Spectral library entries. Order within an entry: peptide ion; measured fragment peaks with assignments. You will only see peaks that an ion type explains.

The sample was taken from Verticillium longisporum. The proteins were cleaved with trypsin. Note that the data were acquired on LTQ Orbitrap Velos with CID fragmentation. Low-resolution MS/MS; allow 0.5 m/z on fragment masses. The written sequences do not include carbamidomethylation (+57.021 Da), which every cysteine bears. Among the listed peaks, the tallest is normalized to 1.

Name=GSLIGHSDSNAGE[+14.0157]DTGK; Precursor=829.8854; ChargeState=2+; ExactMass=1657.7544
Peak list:
821.15 <1.00> <precursor-H2O(2+)>
1094.54 <0.56> <y11>
1288.65 <0.45> <y13>
701.39 <0.32> <y14(2+)>
565.42 <0.28> <b6>
1289.65 <0.27> <y13 isotope>
616.21 <0.27> <y12(2+)>
1354.59 <0.25> <b14>
645.09 <0.21> <y13(2+)>
1095.47 <0.21> <y11 isotope>
758.16 <0.17> <y15(2+)>
1007.47 <0.17> <y10>
620.46 <0.16> <y6 or b13(2+)>
1039.51 <0.16> <b11>
767.43 <0.16> <b8>
1239.59 <0.15> <b13>
305.23 <0.14> <y3>
1008.56 <0.14> <y10 isotope>
607.41 <0.13> <y12-H2O(2+)>
1355.69 <0.12> <b14 isotope>
692.55 <0.12> <y14-H2O(2+)>
968.40 <0.12> <b10>
652.48 <0.09> <b7>
768.40 <0.08> <b8 isotope>
1455.79 <0.07> <b15>
634.35 <0.07> <b7-H2O>
563.23 <0.07> <y5>
1076.58 <0.06> <y11-H2O>
343.41 <0.06> <a4>
1221.69 <0.05> <b13-H2O>
1437.77 <0.05> <b15-H2O>
1040.55 <0.05> <b11 isotope>
566.43 <0.05> <b6 isotope>
Certainty: fairly high